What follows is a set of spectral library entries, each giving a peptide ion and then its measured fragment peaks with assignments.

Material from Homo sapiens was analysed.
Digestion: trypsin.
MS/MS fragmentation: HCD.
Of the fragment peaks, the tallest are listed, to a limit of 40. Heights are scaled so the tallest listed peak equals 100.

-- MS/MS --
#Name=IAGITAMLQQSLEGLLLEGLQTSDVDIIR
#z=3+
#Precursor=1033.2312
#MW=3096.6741
120.081,17
143.118,13
147.113,14
175.119,64 = y1
185.128,13 = b2
215.140,18 = internal IT
227.176,23 = internal LL
242.150,34 = b3
247.074,25
288.205,31 = y2
300.155,30 = internal LEG
318.113,33
327.240,21
401.287,36 = y3
414.237,20
435.201,36
516.315,46 = y4
615.387,38 = y5
658.363,27 = b7
666.361,14
707.376,36
730.407,23 = y6
763.918,15
771.441,20 = b8
817.446,63 = y7
918.489,100 = y8
1016.495,15
1027.547,16 = b10
1028.557,34
1029.522,32 = y9-17
1046.548,60 = y9
1114.582,14 = b11
1159.629,30 = y10
1216.652,81 = y11
1218.635,13
1345.694,43 = y12
1413.744,24 = b14
1414.740,25 = b14 M+1
1458.770,22 = y13
1459.800,13
ID confidence: 0.99

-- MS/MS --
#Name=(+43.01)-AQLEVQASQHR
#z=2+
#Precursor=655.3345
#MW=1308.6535
129.102,9
130.086,5
136.076,7
147.113,13
175.119,14 = y1
200.103,18
209.104,5
212.103,19
234.145,6
243.109,35 = b2
243.134,8
248.161,8
251.103,5
266.150,5
307.177,12
308.160,24
308.173,6
312.178,6 = y2
313.188,11
325.188,47
331.198,100
339.167,9 = b3-17
356.193,17 = b3
371.193,5 = internal QLE
377.146,5
377.219,9
444.282,14
485.236,6 = b4
485.309,7
527.269,13 = y4
541.335,8
598.306,19 = y5
637.368,8
638.351,10
709.338,5 = y6-17
726.365,31 = y6
825.434,36 = y7
931.500,5
954.476,33 = y8
1067.560,16 = y9
ID confidence: 0.99

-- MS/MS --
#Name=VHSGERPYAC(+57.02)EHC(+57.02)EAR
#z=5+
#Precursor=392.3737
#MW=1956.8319
102.056,10 = imm. E
110.072,66 = imm. H
116.017,18
133.043,31 = imm. C(cam)
136.076,56 = imm. Y
149.024,13
166.061,26
175.119,22 = y1
212.124,15
220.108,19
221.103,11
237.135,73 = b2
246.156,36 = y2
249.098,16
294.152,12
300.155,41
333.670,24 = b6(2+)
336.648,49 = y5(2+)
375.199,17 = y3
382.196,30 = b7(2+)
400.196,24
401.169,20 = y6(2+)
414.193,22
417.669,11
427.140,12 = internal C(+57.02)EH
449.731,24
454.722,26 = b8-18(2+)
463.728,97 = b8(2+)
465.448,27
465.699,16
472.180,11 = y7-18(2+)
472.670,36 = y7-17(2+)
481.184,100 = y7(2+)
499.246,24 = b9(2+)
516.703,35 = y8(2+)
535.230,79 = y4
662.326,20
672.288,33 = y5
690.322,37
761.359,17
ID confidence: 0.99

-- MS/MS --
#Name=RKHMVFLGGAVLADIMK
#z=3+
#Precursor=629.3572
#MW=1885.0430
120.081,39 = imm. F
129.102,15 = y1-18
136.076,16
147.113,17 = y1
233.165,19
255.019,13
273.030,17
278.154,17 = y2
284.009,18
288.690,18
294.091,21
300.155,16 = internal LAD
312.691,45
322.086,19
326.689,15 = b5(2+)
369.233,27
386.225,30 = y7-18(2+)
391.239,17 = y3
400.224,26 = b6(2+)
442.768,39
456.765,31 = b7(2+)
471.986,14
496.995,29
506.264,13 = y4
549.304,25 = b10(2+)
572.675,14
577.301,26 = y5
584.305,13
599.340,17
624.376,17 = a5
652.372,29 = b5
690.387,49 = y6
748.919,16
789.456,27 = y7
799.440,27 = b6
825.905,14
858.013,26
917.511,28 = y9
974.534,100 = y10
1087.615,21 = y11
ID confidence: 0.99